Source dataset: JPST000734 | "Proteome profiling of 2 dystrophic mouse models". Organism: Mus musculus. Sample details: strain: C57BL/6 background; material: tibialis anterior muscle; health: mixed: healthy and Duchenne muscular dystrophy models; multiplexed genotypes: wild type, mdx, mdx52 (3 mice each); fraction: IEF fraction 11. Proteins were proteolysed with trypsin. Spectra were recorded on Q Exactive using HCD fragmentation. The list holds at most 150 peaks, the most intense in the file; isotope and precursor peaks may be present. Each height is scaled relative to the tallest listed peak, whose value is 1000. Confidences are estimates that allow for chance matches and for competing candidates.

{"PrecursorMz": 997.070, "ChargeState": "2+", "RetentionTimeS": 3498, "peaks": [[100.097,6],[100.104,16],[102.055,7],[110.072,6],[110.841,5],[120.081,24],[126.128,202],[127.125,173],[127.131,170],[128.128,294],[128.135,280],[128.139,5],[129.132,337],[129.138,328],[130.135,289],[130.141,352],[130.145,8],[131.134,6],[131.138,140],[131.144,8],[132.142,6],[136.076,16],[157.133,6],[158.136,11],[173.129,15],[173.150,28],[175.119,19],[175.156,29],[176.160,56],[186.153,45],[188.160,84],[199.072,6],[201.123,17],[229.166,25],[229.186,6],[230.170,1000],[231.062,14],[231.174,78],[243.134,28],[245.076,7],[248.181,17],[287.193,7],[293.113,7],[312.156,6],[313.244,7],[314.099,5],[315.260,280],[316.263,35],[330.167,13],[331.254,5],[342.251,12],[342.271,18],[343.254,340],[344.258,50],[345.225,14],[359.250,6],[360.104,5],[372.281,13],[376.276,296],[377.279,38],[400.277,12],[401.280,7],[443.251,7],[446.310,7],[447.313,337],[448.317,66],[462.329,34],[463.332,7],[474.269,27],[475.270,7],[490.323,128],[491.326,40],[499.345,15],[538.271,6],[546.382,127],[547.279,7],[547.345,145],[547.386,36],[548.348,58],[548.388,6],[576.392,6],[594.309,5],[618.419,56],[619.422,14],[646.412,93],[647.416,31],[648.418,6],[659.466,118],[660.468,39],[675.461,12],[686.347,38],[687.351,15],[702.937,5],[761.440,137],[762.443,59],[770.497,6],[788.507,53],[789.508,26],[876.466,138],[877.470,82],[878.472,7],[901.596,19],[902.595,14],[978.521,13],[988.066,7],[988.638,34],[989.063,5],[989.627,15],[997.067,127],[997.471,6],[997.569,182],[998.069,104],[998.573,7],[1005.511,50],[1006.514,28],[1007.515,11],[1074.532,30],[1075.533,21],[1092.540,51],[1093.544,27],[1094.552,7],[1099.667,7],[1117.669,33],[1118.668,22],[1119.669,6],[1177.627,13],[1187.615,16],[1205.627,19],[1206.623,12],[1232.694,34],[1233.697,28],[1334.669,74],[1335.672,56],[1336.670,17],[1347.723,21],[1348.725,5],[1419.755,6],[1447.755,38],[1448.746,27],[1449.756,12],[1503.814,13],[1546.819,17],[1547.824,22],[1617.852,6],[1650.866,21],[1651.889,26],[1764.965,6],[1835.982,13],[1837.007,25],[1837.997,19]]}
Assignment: [TMT6plex]-IFGVDDESLELVAK[TMT6plex] (prob. 99%)
Molecular formula: C85[13C]8H151N17[15N]2O28; Monoisotopic mass: 1992.1185 Da; Precursor neutral mass: 1992.125 Da; Residues whose order the peaks leave open: none
Peak annotations: 376.276 (y1) | 447.313 (y2) | 546.382 (y3) | 659.466 (y4) | 788.507 (y5) | 901.596 (y6) | 1117.669 (y8) | 1232.694 (y9) | 1347.723 (y10) | 1503.814 (y12) | 1650.866 (y13) | 343.254 (b1) | 490.323 (b2) | 547.345 (b3) | 646.412 (b4) | 761.440 (b5) | 876.466 (b6) | 1005.511 (b7) | 1092.540 (b8) | 1205.627 (b9) | 1334.669 (b10) | 1447.755 (b11) | 1546.819 (b12) | 1617.852 (b13) | 359.250 (y1-NH3) | 770.497 (y5-H2O) | 1099.667 (y8-H2O) | 1074.532 (b8-H2O) | 1187.615 (b9-H2O) | 315.260 (a1) | 462.329 (a2) | 618.419 (a4) | 1177.627 (a9) | 1419.755 (a11) | 988.066 (parent-H2O²⁺) | 997.067 (parent²⁺) | 173.129 (int(SL-CO)) | 201.123 (int(SL)) | 231.062 (int(DD)) | 243.134 (int(LE)) | 245.076 (int(DE)) | 312.156 (int(ESL-H2O)) | 330.167 (int(ESL)) | 360.104 (int(DDE)) | 443.251 (int(SLEL)) | 102.055 (Imm-E) | 120.081 (Imm-F) | 230.170 (intact tag) | 126.128 (reporter) | 127.125 (reporter) | 127.131 (reporter) | 128.128 (reporter) | 128.135 (reporter) | 128.139 (reporter) | 129.132 (reporter) | 129.138 (reporter) | 130.135 (reporter) | 130.141 (reporter) | 130.145 (reporter) | 131.134 (reporter) | 131.138 (reporter) | 131.144 (reporter) | 132.142 (reporter+i) | 231.174 (intact tag+i) | 316.263 (a1+i) | 344.258 (b1+i) | 377.279 (y1+i) | 448.317 (y2+i) | 463.332 (a2+i) | 491.326 (b2+i) | 547.386 (y3+i) | 548.348 (b3+i) | 548.388 (y3+2i) | 619.422 (a4+i) | 647.416 (b4+i) | 648.418 (b4+2i) | 660.468 (y4+i) | 762.443 (b5+i) | 789.508 (y5+i) | 877.470 (b6+i) | 878.472 (b6+2i) | 902.595 (y6+i) | 997.569 (parent²⁺+i) | 998.069 (parent²⁺+2i) | 998.573 (parent²⁺+3i) | 1006.514 (b7+i) | 1007.515 (b7+2i) | 1075.533 (b8-H2O+i) | 1093.544 (b8+i) | 1094.552 (b8+2i) | 1118.668 (y8+i) | 1119.669 (y8+2i) | 1206.623 (b9+i) | 1233.697 (y9+i) | 1335.672 (b10+i) | 1336.670 (b10+2i) | 1348.725 (y10+i) | 1448.746 (b11+i) | 1449.756 (b11+2i) | 1547.824 (b12+i)